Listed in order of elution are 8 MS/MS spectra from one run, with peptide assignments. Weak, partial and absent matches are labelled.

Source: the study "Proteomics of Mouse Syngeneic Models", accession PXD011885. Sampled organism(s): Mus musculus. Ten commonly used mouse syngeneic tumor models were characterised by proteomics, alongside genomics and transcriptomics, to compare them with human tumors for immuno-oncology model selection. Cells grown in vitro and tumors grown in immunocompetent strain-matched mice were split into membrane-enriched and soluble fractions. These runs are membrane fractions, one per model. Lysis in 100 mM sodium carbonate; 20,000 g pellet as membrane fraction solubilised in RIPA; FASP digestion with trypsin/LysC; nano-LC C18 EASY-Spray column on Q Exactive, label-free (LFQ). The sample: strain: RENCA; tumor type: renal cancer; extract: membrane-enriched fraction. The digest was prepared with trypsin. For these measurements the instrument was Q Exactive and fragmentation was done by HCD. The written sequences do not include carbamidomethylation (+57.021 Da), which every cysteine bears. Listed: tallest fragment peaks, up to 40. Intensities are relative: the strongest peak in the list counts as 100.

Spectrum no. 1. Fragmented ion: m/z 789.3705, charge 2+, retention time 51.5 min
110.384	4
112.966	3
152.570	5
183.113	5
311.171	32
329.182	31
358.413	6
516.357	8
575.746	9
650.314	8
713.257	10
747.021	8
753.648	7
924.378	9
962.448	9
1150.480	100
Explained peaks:
| m/z | ion |
|---|---|
| 650.314 | y5 |
| 924.378 | y7 +NC |
| 1150.480 | y9 +PE |
| 575.746 | y9^2 |
| 329.182 | b3 +LSQ |
| 183.113 | b2-H2O |
| 311.171 | b3-H2O |
| 713.257 | internal-PENCPD |
ID: LSQVPENCPDYQK, 90%
PTMs: only the fixed ones
Formula: C67H104N18O24S
Precursor mass error: +4.6 ppm
Explained intensity: 80%
Measured neutral mass: 1576.726 Da

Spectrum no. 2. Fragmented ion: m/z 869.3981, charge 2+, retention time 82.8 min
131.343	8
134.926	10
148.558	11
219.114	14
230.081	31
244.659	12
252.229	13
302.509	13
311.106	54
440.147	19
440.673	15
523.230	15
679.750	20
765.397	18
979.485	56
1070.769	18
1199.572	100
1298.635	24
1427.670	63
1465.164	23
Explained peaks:
| m/z | ion |
|---|---|
| 765.397 | y6 |
| 979.485 | y8 +VD |
| 1199.572 | y10 +GY |
| 1298.635 | y11 +V |
| 1427.670 | y12 +E |
| 311.106 | b2 +YM[Oxidation] |
| 440.147 | b3 +E |
ID: YM[Oxidation]EVGYVDNTEFVR, 90%
PTMs: oxidation on M2
Formula: C77H112N18O26S
Precursor mass error: +5.8 ppm
Explained intensity: 62%
Measured neutral mass: 1736.782 Da

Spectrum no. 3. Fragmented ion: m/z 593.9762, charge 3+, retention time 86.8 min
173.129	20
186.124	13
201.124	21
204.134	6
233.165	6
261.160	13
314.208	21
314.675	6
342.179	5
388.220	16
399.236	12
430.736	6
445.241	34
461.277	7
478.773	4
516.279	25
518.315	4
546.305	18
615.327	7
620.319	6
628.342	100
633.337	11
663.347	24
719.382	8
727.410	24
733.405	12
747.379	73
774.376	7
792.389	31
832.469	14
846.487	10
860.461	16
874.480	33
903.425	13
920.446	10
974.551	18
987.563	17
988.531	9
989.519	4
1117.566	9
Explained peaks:
| m/z | ion |
|---|---|
| 204.134 | y2 +GK |
| 388.220 | y4 +PS |
| 445.241 | y5 +G |
| 516.279 | y6 +A |
| 663.347 | y7 +F |
| 792.389 | y8 +E |
| 920.446 | y9 +Q |
| 399.236 | b3 +REL |
| 546.305 | b4 +F |
| 633.337 | b5 +S |
| 747.379 | b6 +N |
| 860.461 | b7 +L |
| 430.736 | b7^2 |
| 988.531 | b8 +Q |
| 1117.566 | b9 +E |
| 186.124 | y2-H2O |
| 774.376 | y8-H2O |
| 903.425 | y9-NH3 |
| 615.327 | b5-H2O |
| 719.382 | a6 |
| 832.469 | a7 |
| 233.165 | internal-LF-CO |
| 261.160 | internal-LF |
ID: RELFSNLQEFAGPSGK, 99%
PTMs: none
Formula: C79H122N22O25
Precursor mass error: +6.5 ppm
Explained intensity: 55%
Measured neutral mass: 1778.907 Da

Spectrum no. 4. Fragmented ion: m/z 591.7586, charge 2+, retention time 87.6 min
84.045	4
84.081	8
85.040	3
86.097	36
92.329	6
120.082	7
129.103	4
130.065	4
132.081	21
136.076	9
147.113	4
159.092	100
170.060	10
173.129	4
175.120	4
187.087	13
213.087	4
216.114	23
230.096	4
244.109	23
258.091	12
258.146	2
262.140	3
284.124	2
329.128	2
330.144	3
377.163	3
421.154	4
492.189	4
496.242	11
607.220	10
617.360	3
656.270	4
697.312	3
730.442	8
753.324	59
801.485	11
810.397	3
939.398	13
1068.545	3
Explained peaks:
| m/z | ion |
|---|---|
| 147.113 | y1 +K |
| 262.140 | y2 +D |
| 496.242 | y4 +YA |
| 656.270 | y5 +C |
| 753.324 | y6 +P |
| 377.163 | y6^2 |
| 939.398 | y7 +W |
| 244.109 | b2 +GW |
| 129.103 | y1-H2O |
| 216.114 | a2 |
| 230.096 | internal-PC-CO |
| 258.091 | internal-PC |
| 421.154 | internal-PCY |
| 492.189 | internal-PCYA |
| 607.220 | internal-PCYAD |
| 84.081 | K-NH3 immonium |
| 136.076 | Y immonium |
| 159.092 | W immonium |
ID: GWWPCYADK, 98%
PTMs: only the fixed ones
Formula: C56H71N13O14S
Precursor mass error: +5.3 ppm
Explained intensity: 66%
Measured neutral mass: 1181.503 Da

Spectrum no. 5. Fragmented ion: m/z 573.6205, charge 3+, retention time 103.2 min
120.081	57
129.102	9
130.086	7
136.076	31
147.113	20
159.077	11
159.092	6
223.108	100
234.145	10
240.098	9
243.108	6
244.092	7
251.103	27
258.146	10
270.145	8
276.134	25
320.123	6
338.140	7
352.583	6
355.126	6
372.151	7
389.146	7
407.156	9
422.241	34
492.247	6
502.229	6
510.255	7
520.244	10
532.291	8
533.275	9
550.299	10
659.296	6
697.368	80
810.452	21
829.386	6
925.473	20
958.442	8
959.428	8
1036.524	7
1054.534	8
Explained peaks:
| m/z | ion |
|---|---|
| 147.113 | y1 +K |
| 422.241 | y3 +FQ |
| 550.299 | y4 +Q |
| 697.368 | y5 +F |
| 810.452 | y6 +I |
| 925.473 | y7 +D |
| 251.103 | b2 +SY |
| 129.102 | y1-H2O |
| 130.086 | y1-NH3 |
| 258.146 | y2-NH3 |
| 532.291 | y4-H2O |
| 533.275 | y4-NH3 |
| 320.123 | b3-H2O |
| 407.156 | b4-H2O |
| 520.244 | b5-H2O |
| 223.108 | a2 |
| 244.092 | internal-QD |
| 276.134 | internal-FQ |
| 372.151 | internal-QQD |
| 120.081 | F immonium |
| 136.076 | Y immonium |
ID: SYSSLQQDIFQFQK, 99%
PTMs: none
Formula: C78H115N19O25
Precursor mass error: +5.0 ppm
Explained intensity: 79%
Measured neutral mass: 1717.840 Da

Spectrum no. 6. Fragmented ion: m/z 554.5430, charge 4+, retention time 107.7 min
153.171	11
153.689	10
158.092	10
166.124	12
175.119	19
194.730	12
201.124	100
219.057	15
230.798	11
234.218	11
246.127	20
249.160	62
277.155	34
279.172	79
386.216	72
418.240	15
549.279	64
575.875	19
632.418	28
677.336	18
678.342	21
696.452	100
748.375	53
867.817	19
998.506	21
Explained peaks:
| m/z | ion |
|---|---|
| 175.119 | y1 +R |
| 386.216 | y3 +PN |
| 549.279 | y4 +Y |
| 677.336 | y5 +Q |
| 748.375 | y6 +A |
| 158.092 | y1-NH3 |
| 201.124 | a2 |
ID: DIILREDLEELQAQYPNR, 90%
PTMs: none
Formula: C96H155N27O33
Precursor mass error: +6.7 ppm
Explained intensity: 40%
Measured neutral mass: 2214.143 Da

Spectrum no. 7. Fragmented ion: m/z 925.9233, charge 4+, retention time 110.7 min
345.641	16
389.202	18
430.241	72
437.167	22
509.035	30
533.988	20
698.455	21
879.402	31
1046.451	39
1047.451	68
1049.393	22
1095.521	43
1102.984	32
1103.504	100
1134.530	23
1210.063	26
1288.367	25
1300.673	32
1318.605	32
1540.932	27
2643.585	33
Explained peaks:
| m/z | ion |
|---|---|
| 430.241 | y4 |
| 1046.451 | y18^2 |
| 1102.984 | y19^2 +L |
| 1318.605 | y23^2 |
| 879.402 | y23^3 |
| 1047.451 | b10-H2O |
ID: VSMGQNGDLYFANVLTSDNHSDYICNAHFPGTR, 60%
Measured neutral mass: 3699.664 Da

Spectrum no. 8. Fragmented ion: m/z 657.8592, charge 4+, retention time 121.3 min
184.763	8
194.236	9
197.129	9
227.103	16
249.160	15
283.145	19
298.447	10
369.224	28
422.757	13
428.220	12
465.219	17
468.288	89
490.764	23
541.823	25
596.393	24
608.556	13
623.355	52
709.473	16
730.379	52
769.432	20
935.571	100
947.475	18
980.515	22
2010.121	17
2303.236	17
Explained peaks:
| m/z | ion |
|---|---|
| 369.224 | y3 +PPR |
| 596.393 | y5 +VK |
| 709.473 | y6 +I |
| 935.571 | y8 +PE |
| 468.288 | y8^2 |
| 541.823 | y9^2 +F |
| 623.355 | y10^2 +Y |
| 769.432 | b6 |
| 227.103 | internal-PE |
ID: LYLHELLEGSDIYFPEIVKPPR, 90%
PTMs: none
Formula: C125H190N28O34
Precursor mass error: +3.0 ppm
Explained intensity: 58%
Measured neutral mass: 2627.408 Da